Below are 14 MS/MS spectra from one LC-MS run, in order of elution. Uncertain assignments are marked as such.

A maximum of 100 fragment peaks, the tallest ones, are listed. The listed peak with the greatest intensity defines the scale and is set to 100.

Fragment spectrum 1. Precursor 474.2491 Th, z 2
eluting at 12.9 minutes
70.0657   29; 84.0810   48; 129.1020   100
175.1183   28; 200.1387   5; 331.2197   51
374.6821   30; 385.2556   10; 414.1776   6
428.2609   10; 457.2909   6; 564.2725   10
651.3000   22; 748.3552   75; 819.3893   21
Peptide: KAPSSSSQR
Probability: 99%
Calculated mass: 946.4832 Da | Matched intensity: 59% | Backbone bonds with an ion: 5 of 8 | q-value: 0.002 | Neutral mass: 946.484 Da
Annotation:
y1 175.1183
y5 564.2725
y6 651.3000
y7 748.3552
y7^2 374.6821
y8 819.3893
b2 200.1387
P immonium 70.0657
K-17 immonium 84.0810

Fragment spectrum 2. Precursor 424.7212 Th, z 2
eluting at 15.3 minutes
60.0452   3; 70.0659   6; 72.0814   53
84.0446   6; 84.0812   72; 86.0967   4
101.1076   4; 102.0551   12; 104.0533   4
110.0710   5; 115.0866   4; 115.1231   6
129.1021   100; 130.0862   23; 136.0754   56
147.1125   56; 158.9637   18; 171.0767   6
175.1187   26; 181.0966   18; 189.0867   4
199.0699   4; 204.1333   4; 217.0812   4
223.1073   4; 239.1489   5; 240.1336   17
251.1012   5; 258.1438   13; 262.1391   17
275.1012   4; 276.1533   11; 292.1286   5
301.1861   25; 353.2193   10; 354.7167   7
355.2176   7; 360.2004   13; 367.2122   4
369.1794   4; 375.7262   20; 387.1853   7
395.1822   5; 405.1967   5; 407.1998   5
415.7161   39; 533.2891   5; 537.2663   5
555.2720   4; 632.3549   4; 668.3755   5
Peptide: ESVKEEK
Probability: 90%
Calculated mass: 847.4287 Da | Matched intensity: 59% | Backbone bonds with an ion: 6 of 6 | Neutral mass: 847.428 Da
Annotation:
y1 147.1125
y2 276.1533
y3 405.1967
y4 533.2891
y5 632.3549
y6^2 360.2004
b2 217.0812
y1-18 129.1021
y1-17 130.0862
y2-18 258.1438
y3-18 387.1853
b2-18 199.0699
b5-18 555.2720
a1 102.0551
a2 189.0867
p-18^2 415.7161
S immonium 60.0452
V immonium 72.0814
E-18 immonium 84.0446
K-17 immonium 84.0812
K immonium 101.1076

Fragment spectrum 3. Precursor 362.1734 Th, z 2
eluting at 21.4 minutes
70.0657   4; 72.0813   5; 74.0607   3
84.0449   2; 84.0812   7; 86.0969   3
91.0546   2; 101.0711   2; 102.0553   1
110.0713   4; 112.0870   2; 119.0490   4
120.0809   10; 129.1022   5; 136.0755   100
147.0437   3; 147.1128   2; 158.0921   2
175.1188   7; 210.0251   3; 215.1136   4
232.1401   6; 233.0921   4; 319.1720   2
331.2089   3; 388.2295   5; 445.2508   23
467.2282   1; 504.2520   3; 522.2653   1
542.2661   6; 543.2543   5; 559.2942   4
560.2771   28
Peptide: not identified
Neutral mass: 722.332 Da

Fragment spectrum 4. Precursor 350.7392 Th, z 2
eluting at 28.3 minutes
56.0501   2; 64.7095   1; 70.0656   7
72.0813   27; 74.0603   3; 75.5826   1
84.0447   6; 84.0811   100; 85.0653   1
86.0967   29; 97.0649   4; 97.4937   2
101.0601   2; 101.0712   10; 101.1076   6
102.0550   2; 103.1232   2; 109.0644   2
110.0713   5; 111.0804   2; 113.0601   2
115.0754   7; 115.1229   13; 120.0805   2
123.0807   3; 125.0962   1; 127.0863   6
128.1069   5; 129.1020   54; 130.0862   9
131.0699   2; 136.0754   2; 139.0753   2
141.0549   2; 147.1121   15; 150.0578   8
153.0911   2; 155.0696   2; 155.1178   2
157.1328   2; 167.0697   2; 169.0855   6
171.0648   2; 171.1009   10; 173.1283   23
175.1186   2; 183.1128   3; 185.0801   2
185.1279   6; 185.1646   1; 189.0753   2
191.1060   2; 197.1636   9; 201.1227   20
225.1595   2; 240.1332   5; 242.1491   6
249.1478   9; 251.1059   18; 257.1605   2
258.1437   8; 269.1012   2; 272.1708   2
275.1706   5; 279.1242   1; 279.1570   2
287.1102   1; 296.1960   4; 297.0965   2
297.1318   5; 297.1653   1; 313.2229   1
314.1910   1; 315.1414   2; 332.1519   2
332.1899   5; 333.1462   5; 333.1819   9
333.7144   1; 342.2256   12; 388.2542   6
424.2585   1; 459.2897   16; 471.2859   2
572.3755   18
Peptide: no reliable match
Neutral mass: 699.464 Da

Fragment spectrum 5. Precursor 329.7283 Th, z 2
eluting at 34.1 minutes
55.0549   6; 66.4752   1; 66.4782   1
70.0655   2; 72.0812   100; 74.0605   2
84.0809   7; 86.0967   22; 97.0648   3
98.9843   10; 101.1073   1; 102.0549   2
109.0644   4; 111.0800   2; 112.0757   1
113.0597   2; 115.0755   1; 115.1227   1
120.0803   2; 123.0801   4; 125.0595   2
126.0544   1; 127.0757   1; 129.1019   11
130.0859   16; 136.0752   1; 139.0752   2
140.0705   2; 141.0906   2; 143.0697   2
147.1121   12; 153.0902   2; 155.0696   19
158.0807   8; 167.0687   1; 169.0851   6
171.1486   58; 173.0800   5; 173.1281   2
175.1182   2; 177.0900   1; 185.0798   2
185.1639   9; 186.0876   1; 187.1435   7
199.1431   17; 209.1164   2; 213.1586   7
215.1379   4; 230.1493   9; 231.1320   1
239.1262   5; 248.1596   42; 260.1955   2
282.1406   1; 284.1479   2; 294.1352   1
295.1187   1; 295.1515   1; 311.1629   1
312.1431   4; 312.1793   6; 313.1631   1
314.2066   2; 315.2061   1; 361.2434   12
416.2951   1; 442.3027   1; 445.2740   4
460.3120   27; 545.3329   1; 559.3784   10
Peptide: no reliable match
Neutral mass: 657.442 Da

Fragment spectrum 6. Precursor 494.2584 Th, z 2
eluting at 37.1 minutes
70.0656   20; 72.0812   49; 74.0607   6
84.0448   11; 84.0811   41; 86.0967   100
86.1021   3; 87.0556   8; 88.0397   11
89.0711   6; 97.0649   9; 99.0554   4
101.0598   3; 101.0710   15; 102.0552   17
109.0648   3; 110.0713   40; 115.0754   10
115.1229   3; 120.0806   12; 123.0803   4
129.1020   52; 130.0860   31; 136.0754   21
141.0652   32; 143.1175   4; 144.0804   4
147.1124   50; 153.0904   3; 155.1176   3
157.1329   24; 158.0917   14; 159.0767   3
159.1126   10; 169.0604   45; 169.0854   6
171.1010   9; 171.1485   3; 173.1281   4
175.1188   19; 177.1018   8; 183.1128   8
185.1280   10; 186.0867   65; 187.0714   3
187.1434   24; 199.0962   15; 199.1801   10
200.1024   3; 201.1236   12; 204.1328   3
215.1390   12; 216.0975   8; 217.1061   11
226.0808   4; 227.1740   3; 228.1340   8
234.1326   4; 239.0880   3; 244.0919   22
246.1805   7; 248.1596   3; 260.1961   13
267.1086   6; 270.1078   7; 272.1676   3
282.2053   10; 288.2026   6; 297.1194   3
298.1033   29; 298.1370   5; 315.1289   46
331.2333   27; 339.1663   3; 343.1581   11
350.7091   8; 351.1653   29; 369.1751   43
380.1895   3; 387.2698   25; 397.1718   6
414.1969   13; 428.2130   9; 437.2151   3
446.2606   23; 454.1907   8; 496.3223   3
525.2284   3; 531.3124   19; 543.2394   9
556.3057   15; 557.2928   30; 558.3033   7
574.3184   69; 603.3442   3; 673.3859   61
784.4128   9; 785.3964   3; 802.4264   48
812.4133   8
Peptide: GEQVNEALK
Probability: 85%
Calculated mass: 986.5033 Da | Matched intensity: 48% | Backbone bonds with an ion: 6 of 8 | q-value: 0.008 | Neutral mass: 986.502 Da
Annotation:
y1 147.1124
y2 260.1961
y3 331.2333
y5 574.3184
y6 673.3859
b2 187.0714
b3 315.1289
b4 414.1969
y1-18 129.1020
y1-17 130.0860
y5-18 556.3057
y5-17 557.2928
y7-17 784.4128
b2-18 169.0604
b3-18 297.1194
b3-17 298.1033
b4-17 397.1718
a2 159.0767
internal VNE 343.1581
internal NEAL 428.2130
V immonium 72.0812
E-18 immonium 84.0448
K-17 immonium 84.0811
L/I immonium 86.0967
N immonium 87.0556
Q immonium 101.0710
E immonium 102.0552

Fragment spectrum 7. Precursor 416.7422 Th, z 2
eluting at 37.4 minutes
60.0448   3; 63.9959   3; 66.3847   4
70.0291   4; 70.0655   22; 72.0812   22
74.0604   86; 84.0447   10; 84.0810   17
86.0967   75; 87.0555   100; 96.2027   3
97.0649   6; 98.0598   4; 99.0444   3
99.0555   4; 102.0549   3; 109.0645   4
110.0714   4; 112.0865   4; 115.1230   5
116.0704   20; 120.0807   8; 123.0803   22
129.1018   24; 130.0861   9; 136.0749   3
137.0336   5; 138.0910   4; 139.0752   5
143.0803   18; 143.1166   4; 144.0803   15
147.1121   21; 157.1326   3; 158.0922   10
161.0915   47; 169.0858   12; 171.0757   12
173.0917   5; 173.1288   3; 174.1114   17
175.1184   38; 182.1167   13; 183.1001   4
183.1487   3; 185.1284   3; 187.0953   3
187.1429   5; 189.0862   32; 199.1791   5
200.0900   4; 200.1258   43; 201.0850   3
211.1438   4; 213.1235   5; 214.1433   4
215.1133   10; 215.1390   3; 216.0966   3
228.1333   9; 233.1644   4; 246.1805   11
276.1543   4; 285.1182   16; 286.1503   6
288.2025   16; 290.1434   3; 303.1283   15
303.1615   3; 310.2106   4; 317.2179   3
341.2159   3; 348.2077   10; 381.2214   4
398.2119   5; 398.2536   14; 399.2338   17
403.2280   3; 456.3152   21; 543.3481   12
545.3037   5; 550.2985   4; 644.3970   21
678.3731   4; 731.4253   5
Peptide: TSTSPIVK
Probability: 99%
Calculated mass: 831.4702 Da | Matched intensity: 42% | Backbone bonds with an ion: 6 of 7 | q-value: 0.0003 | Neutral mass: 831.470 Da
Annotation:
y1 147.1121
y2 246.1805
y4 456.3152
y5 543.3481
y6 644.3970
y7 731.4253
b2 189.0862
y1-18 129.1018
y1-17 130.0861
b2-18 171.0757
a1 74.0604
a2 161.0915
internal PIV 310.2106
S immonium 60.0448
P immonium 70.0655
V immonium 72.0812
K-17 immonium 84.0810
L/I immonium 86.0967

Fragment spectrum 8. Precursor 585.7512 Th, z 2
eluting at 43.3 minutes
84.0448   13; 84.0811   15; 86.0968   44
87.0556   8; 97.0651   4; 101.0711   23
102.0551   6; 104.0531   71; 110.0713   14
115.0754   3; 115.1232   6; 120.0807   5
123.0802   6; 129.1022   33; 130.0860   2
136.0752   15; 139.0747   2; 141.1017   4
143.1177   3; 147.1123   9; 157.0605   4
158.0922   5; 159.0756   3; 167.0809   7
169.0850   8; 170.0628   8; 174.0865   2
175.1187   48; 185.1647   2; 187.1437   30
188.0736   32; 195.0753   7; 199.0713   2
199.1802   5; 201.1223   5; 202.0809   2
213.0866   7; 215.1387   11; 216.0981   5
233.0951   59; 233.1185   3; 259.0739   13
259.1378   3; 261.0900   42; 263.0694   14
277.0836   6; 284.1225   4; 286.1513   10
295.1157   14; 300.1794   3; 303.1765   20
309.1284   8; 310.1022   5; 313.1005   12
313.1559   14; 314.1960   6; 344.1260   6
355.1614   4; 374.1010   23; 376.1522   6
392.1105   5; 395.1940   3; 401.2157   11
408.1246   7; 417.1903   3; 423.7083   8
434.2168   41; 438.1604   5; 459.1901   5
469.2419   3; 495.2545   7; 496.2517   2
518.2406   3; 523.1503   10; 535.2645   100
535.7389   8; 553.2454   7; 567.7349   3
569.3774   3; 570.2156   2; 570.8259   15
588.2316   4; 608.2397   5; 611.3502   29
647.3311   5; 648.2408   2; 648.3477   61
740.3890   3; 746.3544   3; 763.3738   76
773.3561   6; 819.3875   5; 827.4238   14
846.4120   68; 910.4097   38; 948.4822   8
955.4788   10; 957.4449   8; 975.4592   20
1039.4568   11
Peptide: MEM[+15.9949]DLTMQR
Probability: 99%
Calculated mass: 1169.4879 Da | Matched intensity: 65% | Backbone bonds with an ion: 8 of 8 | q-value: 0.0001 | Neutral mass: 1169.488 Da
Annotation:
y1 175.1187
y2 303.1765
y3 434.2168
y4 535.2645
y5 648.3477
y6 763.3738
y7 910.4097
y8 1039.4568
b2 261.0900
b3 408.1246
b4 523.1503
y1-17 158.0922
y2-17 286.1513
y3-17 417.1903
y4-17 518.2406
y6-17 746.3544
y7-64 846.4120
y8-64 975.4592
b3-64 344.1260
a2 233.0951
internal LT-28 187.1437
internal LT 215.1387
internal EM[+15.9949]-18 259.0739
internal M[+15.9949]D 263.0694
internal EM[+15.9949] 277.0836
internal EM[+15.9949]D-18 374.1010
internal M[+15.9949]DL 376.1522
internal EM[+15.9949]D 392.1105
E-18 immonium 84.0448
L/I immonium 86.0968
Q immonium 101.0711
E immonium 102.0551
M immonium 104.0531

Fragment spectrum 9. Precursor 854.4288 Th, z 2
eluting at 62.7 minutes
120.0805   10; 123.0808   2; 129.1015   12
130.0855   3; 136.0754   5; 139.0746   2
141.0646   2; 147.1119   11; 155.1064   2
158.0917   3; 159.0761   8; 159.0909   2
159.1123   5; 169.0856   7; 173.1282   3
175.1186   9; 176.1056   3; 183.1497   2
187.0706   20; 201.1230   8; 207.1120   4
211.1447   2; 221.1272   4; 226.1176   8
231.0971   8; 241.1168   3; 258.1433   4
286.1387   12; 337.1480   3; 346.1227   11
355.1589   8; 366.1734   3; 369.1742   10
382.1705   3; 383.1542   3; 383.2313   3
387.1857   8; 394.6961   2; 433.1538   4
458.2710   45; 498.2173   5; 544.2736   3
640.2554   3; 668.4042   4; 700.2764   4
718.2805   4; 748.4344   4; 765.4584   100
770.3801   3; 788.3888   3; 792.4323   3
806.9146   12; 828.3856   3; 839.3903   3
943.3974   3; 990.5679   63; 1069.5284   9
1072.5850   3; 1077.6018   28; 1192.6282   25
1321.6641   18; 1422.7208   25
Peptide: DAVTEDSPQPPLPSVR
Probability: 99%
Calculated mass: 1706.8475 Da | Matched intensity: 75% | Backbone bonds with an ion: 10 of 15 | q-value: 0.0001 | Neutral mass: 1706.843 Da
Annotation:
y1 175.1186
y4 458.2710
y6 668.4042
y7 765.4584
y9 990.5679
y10 1077.6018
y11 1192.6282
y12 1321.6641
y13 1422.7208
b2 187.0706
b3 286.1387
b4 387.1857
b7 718.2805
b9 943.3974
y1-17 158.0917
y7-17 748.4344
b4-18 369.1742
b5-18 498.2173
b7-18 700.2764
a2 159.0761
a3 258.1433
internal VT-28 173.1282
internal PL-28 183.1497
internal VT 201.1230
internal PL 211.1447
internal PQ 226.1176
internal TE 231.0971
internal TED 346.1227
internal TEDS 433.1538

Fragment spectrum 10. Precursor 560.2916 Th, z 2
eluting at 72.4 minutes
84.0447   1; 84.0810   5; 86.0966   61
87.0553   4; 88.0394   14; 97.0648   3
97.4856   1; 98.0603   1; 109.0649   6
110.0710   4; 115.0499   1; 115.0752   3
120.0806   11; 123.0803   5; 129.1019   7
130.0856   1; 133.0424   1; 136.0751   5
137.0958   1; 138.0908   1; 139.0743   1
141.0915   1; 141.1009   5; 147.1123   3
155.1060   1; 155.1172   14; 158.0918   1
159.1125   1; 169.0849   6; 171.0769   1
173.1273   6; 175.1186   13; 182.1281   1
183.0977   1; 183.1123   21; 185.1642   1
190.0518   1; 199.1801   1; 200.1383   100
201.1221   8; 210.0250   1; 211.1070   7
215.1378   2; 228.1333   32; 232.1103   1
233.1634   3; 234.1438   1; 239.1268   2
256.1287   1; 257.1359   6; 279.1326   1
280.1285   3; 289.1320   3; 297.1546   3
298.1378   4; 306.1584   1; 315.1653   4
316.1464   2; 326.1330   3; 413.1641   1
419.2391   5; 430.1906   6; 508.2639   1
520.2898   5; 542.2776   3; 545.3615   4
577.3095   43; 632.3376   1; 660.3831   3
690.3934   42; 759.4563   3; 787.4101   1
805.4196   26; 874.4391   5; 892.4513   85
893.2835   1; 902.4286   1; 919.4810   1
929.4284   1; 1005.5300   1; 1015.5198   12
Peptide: NLSDIGTIMR
Probability: 90%
Calculated mass: 1118.5754 Da | Matched intensity: 77% | Backbone bonds with an ion: 9 of 9 | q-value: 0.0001 | Neutral mass: 1118.569 Da
Annotation:
y1 175.1186
y2 306.1584
y3 419.2391
y4 520.2898
y5 577.3095
y6 690.3934
y7 805.4196
y8 892.4513
y9 1005.5300
b2 228.1333
b3 315.1653
b4 430.1906
y1-17 158.0918
y2-17 289.1320
y7-18 787.4101
y8-18 874.4391
b2-17 211.1070
b3-18 297.1546
b3-17 298.1378
b4-17 413.1641
a1 87.0553
a2 200.1383
internal LS-28 173.1273
internal LS-18 183.1123
internal LS 201.1221
internal TI 215.1378
internal LSD 316.1464
L/I immonium 86.0966
D immonium 88.0394

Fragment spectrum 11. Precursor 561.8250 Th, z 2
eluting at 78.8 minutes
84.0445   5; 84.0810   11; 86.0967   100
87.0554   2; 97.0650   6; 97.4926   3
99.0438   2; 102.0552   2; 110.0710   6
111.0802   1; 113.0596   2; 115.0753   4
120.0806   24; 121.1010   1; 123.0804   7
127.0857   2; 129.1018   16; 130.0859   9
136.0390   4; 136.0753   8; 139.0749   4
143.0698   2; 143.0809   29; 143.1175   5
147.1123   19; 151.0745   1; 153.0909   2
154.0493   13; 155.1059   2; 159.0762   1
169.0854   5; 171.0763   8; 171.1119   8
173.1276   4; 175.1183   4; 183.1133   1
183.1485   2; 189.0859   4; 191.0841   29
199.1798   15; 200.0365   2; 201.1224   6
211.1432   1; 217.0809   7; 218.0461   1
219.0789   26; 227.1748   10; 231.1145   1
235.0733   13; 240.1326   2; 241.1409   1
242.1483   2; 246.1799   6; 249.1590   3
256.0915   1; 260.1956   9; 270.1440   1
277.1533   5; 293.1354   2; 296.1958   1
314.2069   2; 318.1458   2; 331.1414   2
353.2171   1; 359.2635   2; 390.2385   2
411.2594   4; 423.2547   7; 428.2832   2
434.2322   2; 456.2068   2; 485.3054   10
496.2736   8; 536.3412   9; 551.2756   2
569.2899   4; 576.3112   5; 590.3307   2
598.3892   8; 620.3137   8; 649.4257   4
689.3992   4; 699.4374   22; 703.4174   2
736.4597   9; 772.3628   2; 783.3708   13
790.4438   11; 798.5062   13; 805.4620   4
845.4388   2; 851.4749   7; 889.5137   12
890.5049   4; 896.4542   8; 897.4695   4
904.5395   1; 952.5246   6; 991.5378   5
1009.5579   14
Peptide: LGTDSILYLK
Probability: 99%
Calculated mass: 1121.6332 Da | Matched intensity: 38% | Backbone bonds with an ion: 9 of 9 | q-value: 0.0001 | Neutral mass: 1121.635 Da
Annotation:
y1 147.1123
y2 260.1956
y3 423.2547
y4 536.3412
y5 649.4257
y6 736.4597
y7 851.4749
y8 952.5246
y9 1009.5579
b2 171.1119
y1-18 129.1018
y1-17 130.0859
y9-18 991.5378
y9-18^2 496.2736
b5-18 456.2068
b6-18 569.2899
b8-18 845.4388
a2 143.1175
internal SIL-18 296.1958
internal SIL 314.2069
internal ILY 390.2385
K-17 immonium 84.0810
L/I immonium 86.0967
Y immonium 136.0753

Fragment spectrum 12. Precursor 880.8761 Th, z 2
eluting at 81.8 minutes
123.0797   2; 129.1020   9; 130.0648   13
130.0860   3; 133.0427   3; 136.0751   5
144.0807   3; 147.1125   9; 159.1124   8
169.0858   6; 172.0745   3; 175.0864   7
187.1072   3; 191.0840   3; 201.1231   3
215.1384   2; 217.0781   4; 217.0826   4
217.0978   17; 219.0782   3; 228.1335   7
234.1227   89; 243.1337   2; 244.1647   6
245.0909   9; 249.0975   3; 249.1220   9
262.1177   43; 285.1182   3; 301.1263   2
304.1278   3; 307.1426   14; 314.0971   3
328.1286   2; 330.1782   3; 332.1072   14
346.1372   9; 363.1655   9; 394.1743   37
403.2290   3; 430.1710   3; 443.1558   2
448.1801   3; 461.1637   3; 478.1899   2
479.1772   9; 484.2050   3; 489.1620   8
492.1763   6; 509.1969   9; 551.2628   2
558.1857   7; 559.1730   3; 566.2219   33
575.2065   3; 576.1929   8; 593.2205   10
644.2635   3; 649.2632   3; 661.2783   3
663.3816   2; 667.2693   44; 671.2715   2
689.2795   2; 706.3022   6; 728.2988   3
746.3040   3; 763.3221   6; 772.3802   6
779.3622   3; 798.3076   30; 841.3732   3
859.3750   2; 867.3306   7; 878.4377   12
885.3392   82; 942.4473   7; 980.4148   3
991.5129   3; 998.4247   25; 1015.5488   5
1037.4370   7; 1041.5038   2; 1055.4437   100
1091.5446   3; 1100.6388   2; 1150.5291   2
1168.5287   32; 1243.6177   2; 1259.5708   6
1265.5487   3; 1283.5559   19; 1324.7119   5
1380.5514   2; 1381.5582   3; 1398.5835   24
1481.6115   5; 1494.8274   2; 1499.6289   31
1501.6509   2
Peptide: NFTDDLGLSMTGDSC[+57.0215]K
Probability: 99%
Calculated mass: 1759.7393 Da | Matched intensity: 78% | Backbone bonds with an ion: 14 of 15 | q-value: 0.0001 | Neutral mass: 1759.738 Da
Annotation:
y1 147.1125
y2 307.1426
y3 394.1743
y4 509.1969
y5 566.2219
y6 667.2693
y7 798.3076
y8 885.3392
y9 998.4247
y10 1055.4437
y11 1168.5287
y12 1283.5559
y13 1398.5835
y14 1499.6289
b2 262.1177
b3 363.1655
b4 478.1899
b5 593.2205
b6 706.3022
b7 763.3221
y1-18 129.1020
y1-17 130.0860
y4-17 492.1763
y6-18 649.2632
y8-18 867.3306
y9-18 980.4148
y10-18 1037.4370
y11-18 1150.5291
y12-18 1265.5487
y13-17 1381.5582
y14-18 1481.6115
b2-17 245.0909
b3-17 346.1372
b4-17 461.1637
b5-18 575.2065
b5-17 576.1929
b6-17 689.2795
b7-17 746.3040
b8-17 859.3750
a2 234.1227
internal SM-28 191.0840
internal LS 201.1231
internal TD 217.0826
internal SM 219.0782
internal FT 249.1220
internal TDD-18 314.0971
internal TDD 332.1072
internal FTDD 479.1772
C(cam) immonium 133.0427

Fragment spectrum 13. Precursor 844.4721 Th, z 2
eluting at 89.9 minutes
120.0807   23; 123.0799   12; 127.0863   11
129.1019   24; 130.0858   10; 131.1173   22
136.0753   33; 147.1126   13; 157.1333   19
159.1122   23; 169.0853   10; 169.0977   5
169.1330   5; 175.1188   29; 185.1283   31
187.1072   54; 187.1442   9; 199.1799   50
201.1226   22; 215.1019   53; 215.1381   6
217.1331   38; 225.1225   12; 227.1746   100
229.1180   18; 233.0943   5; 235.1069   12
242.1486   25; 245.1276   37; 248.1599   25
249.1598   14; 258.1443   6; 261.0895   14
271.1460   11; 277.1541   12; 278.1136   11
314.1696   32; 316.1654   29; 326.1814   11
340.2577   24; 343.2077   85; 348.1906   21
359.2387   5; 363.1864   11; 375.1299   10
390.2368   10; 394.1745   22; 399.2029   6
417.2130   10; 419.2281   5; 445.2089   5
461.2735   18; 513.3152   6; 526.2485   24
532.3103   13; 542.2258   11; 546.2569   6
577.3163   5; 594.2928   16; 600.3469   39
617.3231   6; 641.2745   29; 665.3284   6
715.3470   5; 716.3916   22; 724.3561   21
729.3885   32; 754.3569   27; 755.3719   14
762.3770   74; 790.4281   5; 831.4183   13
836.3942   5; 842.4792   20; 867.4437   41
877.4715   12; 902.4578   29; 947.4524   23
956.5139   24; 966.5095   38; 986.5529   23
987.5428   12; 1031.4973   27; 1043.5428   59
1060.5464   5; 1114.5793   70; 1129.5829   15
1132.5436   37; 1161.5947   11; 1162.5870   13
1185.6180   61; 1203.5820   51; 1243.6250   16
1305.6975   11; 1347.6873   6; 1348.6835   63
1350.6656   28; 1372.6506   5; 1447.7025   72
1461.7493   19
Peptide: LLIYAASNLESGIPAR
Probability: 99%
Calculated mass: 1686.9305 Da | Matched intensity: 35% | Backbone bonds with an ion: 12 of 15 | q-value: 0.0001 | Neutral mass: 1686.930 Da
Annotation:
y1 175.1188
y3 343.2077
y5 513.3152
y6 600.3469
y7 729.3885
y8 842.4792
y9 956.5139
y10 1043.5428
y11 1114.5793
y12 1185.6180
y13 1348.6835
y14 1461.7493
b2 227.1746
b3 340.2577
y3-17 326.1814
a2 199.1799
internal SGI 258.1443
internal IYA 348.1906
internal LIY 390.2368
internal IYAA 419.2281
internal LIYA 461.2735
Y immonium 136.0753
Probably co-isolated: LQPFATEADVEEALR [z=2] - b2 242.1486, y3 359.2387, y5 617.3231, y6 716.3916, y7 831.4183, y8 902.4578, y9 1031.4973, y10 1132.5436, y11 1203.5820, y13 1447.7025

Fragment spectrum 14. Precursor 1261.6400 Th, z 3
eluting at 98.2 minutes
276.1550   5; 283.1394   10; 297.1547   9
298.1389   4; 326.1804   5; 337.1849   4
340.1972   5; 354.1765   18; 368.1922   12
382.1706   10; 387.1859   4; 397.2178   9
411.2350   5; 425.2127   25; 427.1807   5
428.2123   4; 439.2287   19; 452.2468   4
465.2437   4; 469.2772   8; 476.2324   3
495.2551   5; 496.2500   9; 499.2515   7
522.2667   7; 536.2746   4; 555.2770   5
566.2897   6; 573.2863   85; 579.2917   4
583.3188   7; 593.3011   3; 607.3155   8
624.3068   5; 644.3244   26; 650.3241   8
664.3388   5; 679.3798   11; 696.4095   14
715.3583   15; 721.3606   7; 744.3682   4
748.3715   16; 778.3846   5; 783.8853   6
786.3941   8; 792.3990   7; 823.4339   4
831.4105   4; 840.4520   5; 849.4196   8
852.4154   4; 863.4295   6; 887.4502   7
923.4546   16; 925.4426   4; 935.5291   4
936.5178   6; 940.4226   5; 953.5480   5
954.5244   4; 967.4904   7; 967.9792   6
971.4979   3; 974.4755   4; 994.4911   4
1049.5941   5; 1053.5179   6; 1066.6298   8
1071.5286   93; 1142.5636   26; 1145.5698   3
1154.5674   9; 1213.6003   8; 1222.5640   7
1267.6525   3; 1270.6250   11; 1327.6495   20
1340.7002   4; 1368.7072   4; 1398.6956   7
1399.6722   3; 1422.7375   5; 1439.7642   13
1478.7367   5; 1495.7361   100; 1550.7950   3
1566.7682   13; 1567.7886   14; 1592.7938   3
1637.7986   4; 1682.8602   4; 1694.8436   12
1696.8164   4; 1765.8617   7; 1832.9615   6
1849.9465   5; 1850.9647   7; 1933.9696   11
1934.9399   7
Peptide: none found
Neutral mass: 3781.898 Da

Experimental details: The sample is from Mus musculus. The sample: material: embryonic stem cells. The proteins had been digested by trypsin. MS/MS acquired on Q Exactive Plus.